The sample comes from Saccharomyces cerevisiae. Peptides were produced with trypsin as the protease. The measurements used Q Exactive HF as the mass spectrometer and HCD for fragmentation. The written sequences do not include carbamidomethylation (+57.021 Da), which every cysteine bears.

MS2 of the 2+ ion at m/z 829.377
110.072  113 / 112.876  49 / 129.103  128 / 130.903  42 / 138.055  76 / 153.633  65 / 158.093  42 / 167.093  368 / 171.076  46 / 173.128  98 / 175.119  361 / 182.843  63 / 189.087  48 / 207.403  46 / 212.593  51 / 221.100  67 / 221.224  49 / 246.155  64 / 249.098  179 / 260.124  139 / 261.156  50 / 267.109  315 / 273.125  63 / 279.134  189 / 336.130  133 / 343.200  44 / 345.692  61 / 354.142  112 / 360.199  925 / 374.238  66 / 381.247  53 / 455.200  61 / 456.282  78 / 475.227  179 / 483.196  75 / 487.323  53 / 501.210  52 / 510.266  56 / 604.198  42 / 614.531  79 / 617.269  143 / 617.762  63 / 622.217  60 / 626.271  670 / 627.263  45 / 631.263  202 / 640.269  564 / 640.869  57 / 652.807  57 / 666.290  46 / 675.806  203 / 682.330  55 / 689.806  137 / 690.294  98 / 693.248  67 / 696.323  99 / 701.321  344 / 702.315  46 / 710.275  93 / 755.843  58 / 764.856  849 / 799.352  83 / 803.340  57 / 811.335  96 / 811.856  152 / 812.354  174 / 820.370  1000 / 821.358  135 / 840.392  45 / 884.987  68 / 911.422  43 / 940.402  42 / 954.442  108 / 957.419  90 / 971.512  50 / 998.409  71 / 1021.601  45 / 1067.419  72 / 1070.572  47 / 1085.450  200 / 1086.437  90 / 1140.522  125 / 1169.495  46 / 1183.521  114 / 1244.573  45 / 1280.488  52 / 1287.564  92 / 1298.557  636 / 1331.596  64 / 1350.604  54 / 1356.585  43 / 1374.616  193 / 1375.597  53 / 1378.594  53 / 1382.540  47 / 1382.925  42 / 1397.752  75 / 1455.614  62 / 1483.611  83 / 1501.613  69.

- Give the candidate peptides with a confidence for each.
  EHSFWNRPEDNAR (99%)

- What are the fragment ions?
  110.07 Imm-H
158.09 y1-NH3
175.12 y1
246.16 y2
249.10 b2-H2O
267.11 b2
336.13 b3-H2O
354.14 b3
360.20 y3
475.23 y4
483.20 b4-H2O
501.21 b4
652.81 y10++
696.32 y11++
701.32 y6
755.84 y12-H2O++
764.86 y12++
820.37 p-H2O++
840.39 y7-NH3
940.40 b7-NH3
954.44 y8-NH3
957.42 b7
1140.52 y9-NH3
1183.52 b9
1298.56 b10
1374.62 y11-NH3

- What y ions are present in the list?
  y1, y2, y3, y4, y6, y10, y11 and y12.

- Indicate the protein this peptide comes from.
  Glycine--tRNA ligase 1, mitochondrial (GRS1, P38088), residues 545 to 557.

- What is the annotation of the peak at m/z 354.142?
  For m/z 354.142, the assignment is b3: the first 3 residues (EHS), charge 1+.

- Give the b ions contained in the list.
  b2, b3, b4, b7, b9 and b10.